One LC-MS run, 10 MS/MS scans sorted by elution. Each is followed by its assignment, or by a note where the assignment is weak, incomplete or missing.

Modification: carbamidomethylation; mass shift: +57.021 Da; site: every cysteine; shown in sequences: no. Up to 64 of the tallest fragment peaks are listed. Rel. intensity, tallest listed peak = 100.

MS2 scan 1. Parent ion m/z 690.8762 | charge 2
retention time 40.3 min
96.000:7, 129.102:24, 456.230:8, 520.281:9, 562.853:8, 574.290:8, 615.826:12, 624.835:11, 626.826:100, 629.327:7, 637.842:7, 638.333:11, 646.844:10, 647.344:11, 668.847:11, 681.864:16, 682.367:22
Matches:
* YVEKWPRQFK [0.50]
* another sequence or form [0.50]
Interpreted peaks: 129.102 [y1-18], 520.281 [b4], 681.864 [p-18^2+], 682.367 [p-17^2+]

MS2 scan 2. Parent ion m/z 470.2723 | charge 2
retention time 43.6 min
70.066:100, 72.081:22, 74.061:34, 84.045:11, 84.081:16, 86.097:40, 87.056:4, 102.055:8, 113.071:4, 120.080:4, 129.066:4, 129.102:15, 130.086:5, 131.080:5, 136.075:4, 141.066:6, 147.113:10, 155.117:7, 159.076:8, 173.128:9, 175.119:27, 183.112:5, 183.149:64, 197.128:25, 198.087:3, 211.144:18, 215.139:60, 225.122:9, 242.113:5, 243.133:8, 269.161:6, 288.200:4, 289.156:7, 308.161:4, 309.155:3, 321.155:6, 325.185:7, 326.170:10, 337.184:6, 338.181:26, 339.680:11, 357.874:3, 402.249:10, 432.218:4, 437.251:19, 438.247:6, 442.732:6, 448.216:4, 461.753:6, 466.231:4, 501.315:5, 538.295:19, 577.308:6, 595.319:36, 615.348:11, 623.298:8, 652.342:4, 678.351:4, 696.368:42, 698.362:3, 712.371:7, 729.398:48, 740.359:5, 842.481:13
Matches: unidentified

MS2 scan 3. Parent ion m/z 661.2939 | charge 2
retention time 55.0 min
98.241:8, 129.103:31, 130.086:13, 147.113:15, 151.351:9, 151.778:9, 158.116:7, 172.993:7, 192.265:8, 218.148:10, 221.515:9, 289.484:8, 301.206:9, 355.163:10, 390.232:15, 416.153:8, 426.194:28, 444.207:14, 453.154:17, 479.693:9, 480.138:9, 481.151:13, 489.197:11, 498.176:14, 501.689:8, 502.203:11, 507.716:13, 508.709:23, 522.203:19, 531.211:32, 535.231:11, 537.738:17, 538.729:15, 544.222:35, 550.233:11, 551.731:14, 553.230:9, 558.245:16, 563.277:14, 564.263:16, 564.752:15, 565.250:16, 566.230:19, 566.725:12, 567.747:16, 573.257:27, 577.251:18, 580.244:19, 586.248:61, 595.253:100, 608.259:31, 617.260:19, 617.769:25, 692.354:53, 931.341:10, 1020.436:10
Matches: unidentified

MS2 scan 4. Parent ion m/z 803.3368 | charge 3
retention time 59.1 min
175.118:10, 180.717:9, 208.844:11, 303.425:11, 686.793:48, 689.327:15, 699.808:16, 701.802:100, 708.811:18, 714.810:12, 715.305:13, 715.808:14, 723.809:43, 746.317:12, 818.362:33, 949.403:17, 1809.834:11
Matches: no confident match

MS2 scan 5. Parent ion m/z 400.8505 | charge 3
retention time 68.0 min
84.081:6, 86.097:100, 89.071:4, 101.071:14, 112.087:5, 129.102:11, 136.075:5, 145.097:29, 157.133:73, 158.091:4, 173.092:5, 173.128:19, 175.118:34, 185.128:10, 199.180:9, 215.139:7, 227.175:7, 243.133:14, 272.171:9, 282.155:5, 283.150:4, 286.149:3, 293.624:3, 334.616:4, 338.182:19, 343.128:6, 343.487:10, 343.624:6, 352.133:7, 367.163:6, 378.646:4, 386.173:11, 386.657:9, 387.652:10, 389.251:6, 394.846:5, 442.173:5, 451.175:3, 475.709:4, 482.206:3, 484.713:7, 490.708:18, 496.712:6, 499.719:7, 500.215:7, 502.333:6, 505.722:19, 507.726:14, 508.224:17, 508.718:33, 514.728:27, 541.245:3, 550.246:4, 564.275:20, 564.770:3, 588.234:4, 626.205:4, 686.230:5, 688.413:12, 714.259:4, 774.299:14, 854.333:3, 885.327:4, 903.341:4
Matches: not identified

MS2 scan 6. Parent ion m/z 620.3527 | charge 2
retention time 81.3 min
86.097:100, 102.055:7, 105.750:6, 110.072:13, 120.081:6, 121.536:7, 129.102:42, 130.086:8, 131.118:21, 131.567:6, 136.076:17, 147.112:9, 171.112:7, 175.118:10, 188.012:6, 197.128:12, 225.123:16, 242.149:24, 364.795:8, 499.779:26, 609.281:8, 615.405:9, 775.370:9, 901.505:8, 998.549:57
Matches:
* IQPGNDIELLK [0.85]
* another sequence or form [0.15]
PTMs: none
Precursor error: +3.1 ppm
Protein: o-succinylbenzoate synthase (menC, A0ABM5M0C1)
Species: Bacillus atrophaeus
Order taken from the database: I1-Q2, G4-D6, I7-L10
Interpreted peaks: 86.097 [Imm-L/I], 102.055 [Imm-E], 129.102 [y1-18], 130.086 [y1-17], 147.112 [y1], 225.123 [b2-17], 242.149 [b2], 499.779 [y9^2+], 615.405 [y5], 901.505 [y8], 998.549 [y9]

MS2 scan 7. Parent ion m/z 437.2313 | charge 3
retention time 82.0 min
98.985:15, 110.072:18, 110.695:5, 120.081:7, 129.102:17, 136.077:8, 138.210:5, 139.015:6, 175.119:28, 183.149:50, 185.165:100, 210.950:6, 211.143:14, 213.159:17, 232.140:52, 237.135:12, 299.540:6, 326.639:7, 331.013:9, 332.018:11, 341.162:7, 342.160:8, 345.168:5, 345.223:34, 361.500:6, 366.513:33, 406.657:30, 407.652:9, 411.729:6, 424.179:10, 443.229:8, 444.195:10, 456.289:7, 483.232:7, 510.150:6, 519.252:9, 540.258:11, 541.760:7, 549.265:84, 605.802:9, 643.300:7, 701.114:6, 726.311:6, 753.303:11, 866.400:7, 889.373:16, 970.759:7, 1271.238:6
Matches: none found

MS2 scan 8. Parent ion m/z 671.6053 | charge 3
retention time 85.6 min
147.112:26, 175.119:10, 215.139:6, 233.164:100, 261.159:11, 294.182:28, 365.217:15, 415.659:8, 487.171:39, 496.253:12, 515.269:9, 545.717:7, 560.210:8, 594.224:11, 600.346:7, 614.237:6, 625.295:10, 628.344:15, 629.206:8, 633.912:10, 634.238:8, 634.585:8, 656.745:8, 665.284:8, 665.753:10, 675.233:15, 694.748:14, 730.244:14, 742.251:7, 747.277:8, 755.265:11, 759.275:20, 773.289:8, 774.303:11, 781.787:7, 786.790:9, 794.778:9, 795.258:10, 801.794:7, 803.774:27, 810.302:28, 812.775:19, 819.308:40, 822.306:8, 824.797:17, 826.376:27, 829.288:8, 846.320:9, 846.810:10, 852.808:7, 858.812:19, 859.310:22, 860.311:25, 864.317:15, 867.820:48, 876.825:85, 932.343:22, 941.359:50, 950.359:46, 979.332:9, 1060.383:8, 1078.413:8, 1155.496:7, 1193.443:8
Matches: no peptide assigned

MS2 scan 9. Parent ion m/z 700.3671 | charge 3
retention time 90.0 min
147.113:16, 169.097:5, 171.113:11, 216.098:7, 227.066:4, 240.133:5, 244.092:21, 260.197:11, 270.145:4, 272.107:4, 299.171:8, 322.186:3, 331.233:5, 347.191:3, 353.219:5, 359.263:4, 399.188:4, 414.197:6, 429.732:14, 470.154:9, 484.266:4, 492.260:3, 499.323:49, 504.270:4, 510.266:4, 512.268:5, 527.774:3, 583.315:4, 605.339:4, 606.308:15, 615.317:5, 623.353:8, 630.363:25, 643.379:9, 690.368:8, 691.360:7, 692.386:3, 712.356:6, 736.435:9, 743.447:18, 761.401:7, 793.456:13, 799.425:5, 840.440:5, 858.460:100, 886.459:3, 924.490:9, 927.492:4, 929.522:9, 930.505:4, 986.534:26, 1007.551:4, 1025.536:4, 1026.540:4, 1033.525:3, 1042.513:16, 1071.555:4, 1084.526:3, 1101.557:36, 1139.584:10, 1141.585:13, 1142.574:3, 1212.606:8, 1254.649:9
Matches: no confident match
Seems to contain ions of: IAHSTLLGMTNVPATELAEK, 3+, precursor 699.38. Ions: 147.113 [y1], 322.186 [b3], 347.191 [y3], 510.266 [b5], 623.353 [b6], 690.368 [y6], 736.435 [b7], 761.401 [y7], 793.456 [b8], 858.460 [y8], 1139.584 [b11]

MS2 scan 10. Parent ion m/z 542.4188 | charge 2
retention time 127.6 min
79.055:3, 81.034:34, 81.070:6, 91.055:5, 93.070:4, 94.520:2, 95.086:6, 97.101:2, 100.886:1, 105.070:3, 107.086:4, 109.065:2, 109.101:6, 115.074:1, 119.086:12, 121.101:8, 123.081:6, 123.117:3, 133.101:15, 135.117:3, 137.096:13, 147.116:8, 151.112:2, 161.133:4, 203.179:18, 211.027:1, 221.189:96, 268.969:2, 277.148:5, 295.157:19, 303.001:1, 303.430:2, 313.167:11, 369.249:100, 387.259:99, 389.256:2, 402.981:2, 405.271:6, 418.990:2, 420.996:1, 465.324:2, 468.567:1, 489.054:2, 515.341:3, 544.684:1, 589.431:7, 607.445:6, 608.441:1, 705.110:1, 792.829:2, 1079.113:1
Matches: no peptide assigned

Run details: organism=Bacillus atrophaeus ATCC 9372. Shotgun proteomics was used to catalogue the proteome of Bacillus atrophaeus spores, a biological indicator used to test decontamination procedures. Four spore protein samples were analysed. Experimental condition: strain: ATCC 9372; material: spores; extract: SDS-PAGE single band, trypsin digest. Protease: trypsin. Instrument: Q Exactive HF.